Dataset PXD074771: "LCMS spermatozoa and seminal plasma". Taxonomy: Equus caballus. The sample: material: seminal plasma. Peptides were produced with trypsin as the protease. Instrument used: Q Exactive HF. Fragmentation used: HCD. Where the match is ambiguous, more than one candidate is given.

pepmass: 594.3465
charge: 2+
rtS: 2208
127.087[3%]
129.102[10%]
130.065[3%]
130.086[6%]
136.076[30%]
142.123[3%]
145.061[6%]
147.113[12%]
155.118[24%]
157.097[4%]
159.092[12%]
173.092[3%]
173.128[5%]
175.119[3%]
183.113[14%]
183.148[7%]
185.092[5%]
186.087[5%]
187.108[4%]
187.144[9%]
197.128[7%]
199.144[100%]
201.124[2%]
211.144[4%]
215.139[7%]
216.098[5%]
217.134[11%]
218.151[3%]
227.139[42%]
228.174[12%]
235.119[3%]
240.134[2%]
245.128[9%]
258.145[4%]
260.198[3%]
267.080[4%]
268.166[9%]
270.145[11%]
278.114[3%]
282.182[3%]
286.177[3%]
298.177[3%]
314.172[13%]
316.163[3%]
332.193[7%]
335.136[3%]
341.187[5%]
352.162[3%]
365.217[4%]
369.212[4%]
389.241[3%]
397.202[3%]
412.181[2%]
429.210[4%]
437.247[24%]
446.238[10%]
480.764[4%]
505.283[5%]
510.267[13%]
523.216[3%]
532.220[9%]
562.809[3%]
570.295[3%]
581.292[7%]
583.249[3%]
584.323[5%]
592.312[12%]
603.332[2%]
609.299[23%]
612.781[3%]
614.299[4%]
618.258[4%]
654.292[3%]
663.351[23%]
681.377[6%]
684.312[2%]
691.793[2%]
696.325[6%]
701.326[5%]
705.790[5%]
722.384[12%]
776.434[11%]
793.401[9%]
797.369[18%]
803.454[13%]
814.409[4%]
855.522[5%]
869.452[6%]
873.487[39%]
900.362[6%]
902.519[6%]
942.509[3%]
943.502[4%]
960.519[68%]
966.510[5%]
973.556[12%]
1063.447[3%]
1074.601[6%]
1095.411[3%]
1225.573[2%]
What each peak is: 147.11 y1 +K, 389.24 y3 +LE, 603.33 y5 +DV, 803.45 y7 +SL, 902.52 y8 +V, 973.56 y9 +A, 1074.60 y10 +T, 215.14 b2 +IT, 286.18 b3 +A, 129.10 y1-H2O, 130.09 y1-NH3, 258.15 y2-H2O, 197.13 b2-H2O, 268.17 b3-H2O, 187.14 a2
Top candidate: ITAVSLDVLEK
ID confidence: 90%
Backbone bonds with an ion: 7 of 10
Species: Equus caballus
Precursor neutral mass: 1186.678 Da
Order not shown by the fragments: S5-L6, D7-V8, L9-E10